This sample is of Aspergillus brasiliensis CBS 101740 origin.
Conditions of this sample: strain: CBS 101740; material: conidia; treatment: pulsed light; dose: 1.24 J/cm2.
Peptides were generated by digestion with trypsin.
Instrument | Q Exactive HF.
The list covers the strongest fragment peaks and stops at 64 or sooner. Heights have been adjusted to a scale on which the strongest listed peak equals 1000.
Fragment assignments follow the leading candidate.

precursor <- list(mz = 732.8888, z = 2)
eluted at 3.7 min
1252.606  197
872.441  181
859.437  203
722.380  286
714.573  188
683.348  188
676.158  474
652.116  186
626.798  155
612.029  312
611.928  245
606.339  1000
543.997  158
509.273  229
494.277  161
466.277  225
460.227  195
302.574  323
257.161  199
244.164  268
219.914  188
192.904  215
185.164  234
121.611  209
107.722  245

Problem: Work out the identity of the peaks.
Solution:
mz,ion
509.273,y4
606.339,y5 +P
872.441,y7 +EH
1252.606,y11
626.798,y11^2
683.348,y12^2 +I
494.277,b5
722.380,b7 +VE
859.437,b8 +H
257.161,y2-H2O
185.164,a2
466.277,a5
460.227,PPHQ internal

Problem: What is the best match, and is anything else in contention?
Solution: VISGHVEHPPHQK (almost certain)